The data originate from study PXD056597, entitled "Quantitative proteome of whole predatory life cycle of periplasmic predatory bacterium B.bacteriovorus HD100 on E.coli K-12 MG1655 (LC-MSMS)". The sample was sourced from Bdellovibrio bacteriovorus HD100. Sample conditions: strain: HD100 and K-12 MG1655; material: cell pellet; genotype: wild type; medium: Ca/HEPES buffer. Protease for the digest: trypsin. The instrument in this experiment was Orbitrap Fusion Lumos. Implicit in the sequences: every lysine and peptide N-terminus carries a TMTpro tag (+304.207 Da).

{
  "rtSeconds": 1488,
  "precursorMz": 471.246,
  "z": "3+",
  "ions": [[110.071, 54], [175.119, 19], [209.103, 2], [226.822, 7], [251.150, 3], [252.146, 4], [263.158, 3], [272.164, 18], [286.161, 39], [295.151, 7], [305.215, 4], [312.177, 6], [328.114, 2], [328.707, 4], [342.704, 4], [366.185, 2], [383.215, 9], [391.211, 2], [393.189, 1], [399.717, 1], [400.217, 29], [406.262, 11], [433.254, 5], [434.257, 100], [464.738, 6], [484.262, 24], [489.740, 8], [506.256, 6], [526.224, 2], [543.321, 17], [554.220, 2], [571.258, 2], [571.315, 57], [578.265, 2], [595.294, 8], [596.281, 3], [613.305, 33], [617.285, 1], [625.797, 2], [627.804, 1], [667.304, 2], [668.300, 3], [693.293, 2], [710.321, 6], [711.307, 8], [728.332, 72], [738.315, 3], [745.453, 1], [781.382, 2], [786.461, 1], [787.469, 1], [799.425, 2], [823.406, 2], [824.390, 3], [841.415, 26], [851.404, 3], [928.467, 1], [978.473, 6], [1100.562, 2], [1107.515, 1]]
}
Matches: {"EHLDETAHR": 0.99}
Modified residues: only the fixed ones | Chemical formula: C53[13C]7H95N17[15N]2O20 | Matched intensity: 88% | Bonds covered: 8 of 8 | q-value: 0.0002 | Source protein: Glutamine--tRNA ligase (glnS, Q6MN89) | Location: 343-351 | Species: Bdellovibrio bacteriovorus | Observed mass: 1410.716 Da
Fragment assignments:
mz,ion
110.071,immonium H
175.119,y1
209.103,int. AH
251.150,int. HL
286.161,b2 2+
295.151,y2-NH3
305.215,tag ion
312.177,y2
342.704,b3 2+
366.185,y3-NH3
383.215,y3
391.211,b4-H2O 2+
400.217,b4 2+
406.262,a1
434.257,b1
464.738,b5 2+
484.262,y4
489.740,y8 2+
506.256,b6-H2O 2+
543.321,a2
571.315,b2
595.294,y5-H2O
596.281,y5-NH3
613.305,y5
710.321,y6-H2O
711.307,y6-NH3
728.332,y6
799.425,b4
823.406,y7-H2O
824.390,y7-NH3
841.415,y7
928.467,b5
978.473,y8
1100.562,b7